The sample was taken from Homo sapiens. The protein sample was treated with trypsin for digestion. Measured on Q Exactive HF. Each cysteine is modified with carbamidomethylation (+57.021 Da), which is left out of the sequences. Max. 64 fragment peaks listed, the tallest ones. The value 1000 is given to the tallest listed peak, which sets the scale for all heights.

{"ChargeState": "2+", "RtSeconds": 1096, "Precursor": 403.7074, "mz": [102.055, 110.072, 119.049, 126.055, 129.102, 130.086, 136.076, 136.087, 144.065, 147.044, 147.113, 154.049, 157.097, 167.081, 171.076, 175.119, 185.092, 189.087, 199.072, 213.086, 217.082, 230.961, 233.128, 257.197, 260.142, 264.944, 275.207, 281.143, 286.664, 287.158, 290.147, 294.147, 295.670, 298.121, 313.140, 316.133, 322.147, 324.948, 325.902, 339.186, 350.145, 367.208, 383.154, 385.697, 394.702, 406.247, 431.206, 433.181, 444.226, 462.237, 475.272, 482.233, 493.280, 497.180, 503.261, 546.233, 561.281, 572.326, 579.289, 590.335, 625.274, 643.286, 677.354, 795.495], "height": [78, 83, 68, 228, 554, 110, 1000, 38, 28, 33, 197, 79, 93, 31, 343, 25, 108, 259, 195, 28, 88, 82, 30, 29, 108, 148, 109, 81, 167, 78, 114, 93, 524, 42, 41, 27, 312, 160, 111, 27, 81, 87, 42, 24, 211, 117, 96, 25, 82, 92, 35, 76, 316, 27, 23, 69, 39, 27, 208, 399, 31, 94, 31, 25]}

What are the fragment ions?
- y_1 +K, 147.113
- y_2 +K, 275.207
- y_3 +M, 406.247
- y_4 +S, 493.280
- y_5 +P, 590.335
- y_5²⁺, 295.670
- y_6²⁺ +S, 339.186
- b_2 +ES, 217.082
- y_1-H2O, 129.102
- y_1-NH3, 130.086
- y_2-H2O, 257.197
- y_4-H2O, 475.272
- y_5-H2O, 572.326
- y_5-H2O²⁺, 286.664
- y_5-NH3²⁺, 287.158
- b_2-H2O, 199.072
- b_4-H2O, 383.154
- a_1, 102.055
- a_2, 189.087
- parent-H2O²⁺, 394.702
- internal SP-CO, 157.097
- internal SP-H2O, 167.081
- internal SP, 185.092
- internal MK, 260.142
- internal PSM-H2O, 298.121
- internal PSM, 316.133
- internal PSMK, 444.226

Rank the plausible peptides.
1. ESPSMKK (prob. 0.99)

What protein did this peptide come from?
COMM domain-containing protein 10 (COMMD10, Q9Y6G5), residues 11 to 17.

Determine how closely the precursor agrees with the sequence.
With a calculated m/z of 403.7075, the error comes to -0.2 ppm.

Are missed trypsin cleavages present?
Yes, 1; the enzyme did not cut after K6.

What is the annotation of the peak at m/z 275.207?
Peak m/z 275.207 -> y_2: the last 2 residues (KK), charge 1+.